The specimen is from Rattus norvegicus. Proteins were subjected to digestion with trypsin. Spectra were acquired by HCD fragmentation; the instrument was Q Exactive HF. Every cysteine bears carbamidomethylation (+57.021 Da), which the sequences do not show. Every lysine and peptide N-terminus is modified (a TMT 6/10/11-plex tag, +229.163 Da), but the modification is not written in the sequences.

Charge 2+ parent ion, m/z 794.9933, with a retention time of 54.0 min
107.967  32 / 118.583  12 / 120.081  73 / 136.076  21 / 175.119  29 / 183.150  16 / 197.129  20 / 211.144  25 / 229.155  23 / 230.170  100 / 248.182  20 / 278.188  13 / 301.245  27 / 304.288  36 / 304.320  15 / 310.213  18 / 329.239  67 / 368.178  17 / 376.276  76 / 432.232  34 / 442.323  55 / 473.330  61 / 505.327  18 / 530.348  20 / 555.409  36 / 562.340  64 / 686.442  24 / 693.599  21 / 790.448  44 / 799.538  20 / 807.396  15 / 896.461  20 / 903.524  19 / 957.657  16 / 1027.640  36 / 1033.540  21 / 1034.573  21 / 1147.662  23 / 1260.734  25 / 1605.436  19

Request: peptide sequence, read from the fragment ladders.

The precursor sits at m/z 794.9933 with charge 2+, so the neutral mass is 1587.972 Da.

y ions, from the C-terminus, starting at water plus a proton (19.018):
y1 376.276: +357.258 = K(+229.16)
y2 505.327: +129.051 = E
y3 562.340: +57.013 = G
y5 790.448: +228.108 = perhaps D + L/I, or E + V, or M + P (order unknown)
y6 903.524: +113.076 = L/I
y7 1034.573: +131.049 = M
y8 1147.662: +113.089 = L/I
y9 1260.734: +113.072 = L/I
Spacing between the final y ion and MH+: 328.25 = V with the terminal +229.16

b ions read from the N-terminal end; the starting point is a proton (1.007):
b1 329.239: +328.232 = V with the terminal +229.16
b2 442.323: +113.084 = L/I
b3 555.409: +113.086 = L/I
b4 686.442: +131.033 = M
b5 799.538: +113.096 = L/I
b7 1027.640: +228.102 = perhaps D + L/I, or E + V, or M + P, or N + N (order unknown)
From the final b ion to the whole peptide (MH+ minus water): 543.33 = perhaps K(+229.16) + W (order unknown)

Reading, N- to C-terminus: VLLML[228.102]GEK (unresolved stretches are given as masses). Read L as L or I.

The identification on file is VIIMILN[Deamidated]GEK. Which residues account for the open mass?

228.102: LN[Deamidated], 228.111 by calculation
Whole peptide: calculated 1587.968 Da, measured 1587.972.

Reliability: 0.99
Peak assignments:
m/z 230.170: intact tag
m/z 301.245: a1
m/z 329.239: b1
m/z 376.276: y1
m/z 442.323: b2
m/z 505.327: y2
m/z 555.409: b3
m/z 562.340: y3
m/z 686.442: b4
m/z 790.448: y5
m/z 799.538: b5
m/z 903.524: y6
m/z 1027.640: b7
m/z 1034.573: y7
m/z 1147.662: y8
m/z 1260.734: y9